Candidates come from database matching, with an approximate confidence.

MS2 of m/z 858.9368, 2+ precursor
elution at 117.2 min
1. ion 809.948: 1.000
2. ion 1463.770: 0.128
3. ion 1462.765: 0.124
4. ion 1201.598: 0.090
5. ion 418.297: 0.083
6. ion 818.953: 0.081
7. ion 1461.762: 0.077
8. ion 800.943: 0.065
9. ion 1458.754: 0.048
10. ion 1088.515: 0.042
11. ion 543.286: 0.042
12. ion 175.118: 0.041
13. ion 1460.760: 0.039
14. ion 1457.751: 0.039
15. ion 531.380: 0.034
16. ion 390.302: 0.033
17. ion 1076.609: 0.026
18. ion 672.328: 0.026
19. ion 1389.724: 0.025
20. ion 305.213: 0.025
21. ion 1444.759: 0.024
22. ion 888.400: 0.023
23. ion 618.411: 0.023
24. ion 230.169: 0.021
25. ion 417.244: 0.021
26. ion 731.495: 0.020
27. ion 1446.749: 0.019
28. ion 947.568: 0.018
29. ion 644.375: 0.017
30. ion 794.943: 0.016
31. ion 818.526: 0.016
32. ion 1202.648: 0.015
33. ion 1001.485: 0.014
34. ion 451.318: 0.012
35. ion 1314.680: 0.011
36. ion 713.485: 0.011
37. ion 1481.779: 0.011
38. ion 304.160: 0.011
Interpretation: [+304.2071]-ILSLSEEGS[+79.9663]LER
Confidence in the match: very strong
Mass error: -4.5 ppm
Intensity explained: 68%
Cleavages seen: 10 of 11
Order not fixed by the main ion series: G8-S9
Fragment ions: {"y1": 175.118, "y2": 304.160, "intact tag": 305.213, "a1": 390.302, "y3": 417.244, "b1": 418.297, "b2": 531.380, "y5-H3PO4": 543.286, "b3": 618.411, "y6-H3PO4": 672.328, "b4-H2O": 713.485, "b4": 731.495, "p-H3PO4^2": 809.948, "b5": 818.526, "y8-H3PO4": 888.400, "b6": 947.568, "y9-H3PO4": 1001.485, "b7": 1076.609, "y10-H3PO4": 1088.515, "y11-H3PO4": 1201.598, "b9-H3PO4": 1202.648}

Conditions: The sample: fraction: 1. The enzyme used for digestion was trypsin. Fragmented using HCD.